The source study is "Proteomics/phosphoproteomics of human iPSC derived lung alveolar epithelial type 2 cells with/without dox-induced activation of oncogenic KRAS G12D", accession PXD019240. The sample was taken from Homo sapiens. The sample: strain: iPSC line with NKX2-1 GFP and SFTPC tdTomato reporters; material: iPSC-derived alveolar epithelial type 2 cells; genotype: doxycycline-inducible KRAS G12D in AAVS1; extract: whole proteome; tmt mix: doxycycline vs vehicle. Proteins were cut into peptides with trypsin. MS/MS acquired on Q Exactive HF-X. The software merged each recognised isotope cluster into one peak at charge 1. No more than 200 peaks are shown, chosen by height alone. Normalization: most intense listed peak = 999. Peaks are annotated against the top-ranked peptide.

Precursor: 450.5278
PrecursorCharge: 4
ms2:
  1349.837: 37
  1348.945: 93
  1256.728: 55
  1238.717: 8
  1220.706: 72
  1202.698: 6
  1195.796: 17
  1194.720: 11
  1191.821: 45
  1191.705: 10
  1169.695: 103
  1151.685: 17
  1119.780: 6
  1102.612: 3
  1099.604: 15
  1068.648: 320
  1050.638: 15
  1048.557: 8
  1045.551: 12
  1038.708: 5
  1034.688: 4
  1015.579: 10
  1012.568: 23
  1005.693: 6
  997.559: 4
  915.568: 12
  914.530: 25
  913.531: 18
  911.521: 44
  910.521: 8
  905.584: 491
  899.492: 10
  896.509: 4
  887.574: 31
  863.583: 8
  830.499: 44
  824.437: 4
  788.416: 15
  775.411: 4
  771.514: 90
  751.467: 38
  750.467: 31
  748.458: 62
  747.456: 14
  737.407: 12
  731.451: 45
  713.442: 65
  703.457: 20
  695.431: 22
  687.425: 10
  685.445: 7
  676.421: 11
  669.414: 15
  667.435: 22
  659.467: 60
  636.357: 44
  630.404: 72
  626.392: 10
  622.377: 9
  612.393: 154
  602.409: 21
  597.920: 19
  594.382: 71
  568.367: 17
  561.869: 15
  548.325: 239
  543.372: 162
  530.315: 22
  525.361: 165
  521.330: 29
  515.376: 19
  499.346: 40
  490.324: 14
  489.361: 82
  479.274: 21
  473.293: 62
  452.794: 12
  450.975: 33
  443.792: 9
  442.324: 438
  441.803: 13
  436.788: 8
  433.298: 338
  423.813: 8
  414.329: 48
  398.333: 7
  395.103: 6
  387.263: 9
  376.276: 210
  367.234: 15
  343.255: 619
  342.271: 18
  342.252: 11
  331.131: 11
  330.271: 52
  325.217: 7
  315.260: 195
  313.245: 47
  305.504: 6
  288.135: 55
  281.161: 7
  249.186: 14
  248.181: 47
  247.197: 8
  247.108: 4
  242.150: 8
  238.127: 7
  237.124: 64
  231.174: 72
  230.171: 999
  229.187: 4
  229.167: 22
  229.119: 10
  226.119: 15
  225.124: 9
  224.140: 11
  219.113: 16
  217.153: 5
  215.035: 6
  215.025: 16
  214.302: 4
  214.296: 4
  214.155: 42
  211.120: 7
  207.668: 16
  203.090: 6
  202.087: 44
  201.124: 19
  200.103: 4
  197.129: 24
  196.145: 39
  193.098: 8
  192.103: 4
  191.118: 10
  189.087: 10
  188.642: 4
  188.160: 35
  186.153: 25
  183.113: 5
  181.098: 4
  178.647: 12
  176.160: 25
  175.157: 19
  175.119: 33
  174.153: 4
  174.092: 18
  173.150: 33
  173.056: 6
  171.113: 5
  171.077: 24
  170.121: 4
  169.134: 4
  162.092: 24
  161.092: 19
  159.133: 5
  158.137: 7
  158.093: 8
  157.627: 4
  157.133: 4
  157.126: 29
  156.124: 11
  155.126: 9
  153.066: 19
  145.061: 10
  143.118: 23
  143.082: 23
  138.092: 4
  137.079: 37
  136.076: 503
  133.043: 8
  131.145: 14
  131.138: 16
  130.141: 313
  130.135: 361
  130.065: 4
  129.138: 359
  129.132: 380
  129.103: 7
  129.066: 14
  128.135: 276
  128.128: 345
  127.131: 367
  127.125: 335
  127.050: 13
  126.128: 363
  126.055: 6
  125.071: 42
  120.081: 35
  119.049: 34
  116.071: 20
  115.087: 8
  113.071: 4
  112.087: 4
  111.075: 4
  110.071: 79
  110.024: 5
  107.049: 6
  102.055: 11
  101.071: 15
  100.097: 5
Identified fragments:
reporter: 126.13
reporter: 127.13
reporter: 127.13
reporter: 128.13
reporter: 128.14
reporter: 129.13
reporter: 129.14
reporter: 130.14
reporter: 130.14
reporter: 131.14
reporter: 131.15
immonium Y: 136.08
immonium Y+i: 137.08
internal-DG-CO: 145.06
internal-TS-CO: 161.09
internal-TS-H2O: 171.08
internal-DG: 173.06
internal-VT-H2O: 183.11
y1(2+): 188.64
internal-TS: 189.09
internal-VT: 201.12
y2(2+): 217.15
cleaved tag: 230.17
cleaved tag+i: 231.17
a1: 315.26
b1: 343.26
y1: 376.28
a2: 414.33
y2: 433.30
b2: 442.32
internal-K[TMT6plex]D: 473.29
a3: 515.38
internal-YK[TMT6plex]: 521.33
b3-H2O: 525.36
y3-H2O: 530.32
b3: 543.37
y3: 548.33
a4: 602.41
b4-H2O: 612.39
internal-TYK[TMT6plex]: 622.38
b7(2+): 626.39
b4: 630.40
internal-YK[TMT6plex]D: 636.36
a5: 703.46
b5-H2O: 713.44
b5: 731.45
internal-TYK[TMT6plex]D: 737.41
y4-H2O: 887.57
y4: 905.58
y5-H2O: 1050.64
y5: 1068.65
y6-H2O: 1151.69
y6: 1169.70
y7-H2O: 1238.72
y7: 1256.73
Ranking:
#1 [TMT6plex]-IVTSTYK[TMT6plex]DGK[TMT6plex]: firm, 99%
Modified residues: a TMT 6/10/11-plex tag on the N-terminus, a TMT 6/10/11-plex tag on K7 and a TMT 6/10/11-plex tag on K10
Formula: C73[13C]12H142N15[15N]3O23
Theoretical neutral mass: 1798.0809 Da
Precursor mass error: +0.7 ppm
Bond coverage: 9 of 9
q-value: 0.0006
From protein: Cathepsin Z (CTSZ, Q9UBR2)
Protein's organism: Homo sapiens